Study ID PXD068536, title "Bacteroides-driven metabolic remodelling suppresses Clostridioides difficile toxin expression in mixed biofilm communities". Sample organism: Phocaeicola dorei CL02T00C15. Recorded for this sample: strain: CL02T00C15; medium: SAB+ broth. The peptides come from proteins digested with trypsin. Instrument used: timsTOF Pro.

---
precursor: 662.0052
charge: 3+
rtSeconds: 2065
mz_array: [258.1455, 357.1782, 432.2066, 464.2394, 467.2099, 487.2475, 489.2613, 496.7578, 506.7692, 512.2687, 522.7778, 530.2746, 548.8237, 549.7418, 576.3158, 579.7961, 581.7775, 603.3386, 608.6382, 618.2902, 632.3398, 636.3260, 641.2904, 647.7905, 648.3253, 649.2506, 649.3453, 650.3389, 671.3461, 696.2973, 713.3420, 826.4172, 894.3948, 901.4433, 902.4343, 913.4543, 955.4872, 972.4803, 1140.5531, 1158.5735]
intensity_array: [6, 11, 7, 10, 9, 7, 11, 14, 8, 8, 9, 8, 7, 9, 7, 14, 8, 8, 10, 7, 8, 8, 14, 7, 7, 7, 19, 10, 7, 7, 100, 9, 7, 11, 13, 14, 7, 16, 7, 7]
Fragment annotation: 713.3420 = y6, 649.3453 = y6-CH4SO, 972.4803 = b9, 579.7961 = b11^2+, 913.4543 = y8, 901.4433 = b8, 357.1782 = y6^2+, 826.4172 = y7, 636.3260 = b12^2+, 506.7692 = y9^2+, 648.3253 = y12-H2O^2+, 1140.5531 = b11-H2O, 671.3461 = b6, 1158.5735 = b11, 258.1455 = internal AVS
Match: YAVSHLETAVSLPANHM(ox)K (prob. 90%)
PTMs: oxidation on M17 | Elemental formula: C87H138N24O27S | Bond coverage: 6 of 17 | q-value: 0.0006 | Measured neutral mass: 1982.994 Da | Order taken from the database: Y1-L6, E7-T8, P13-K18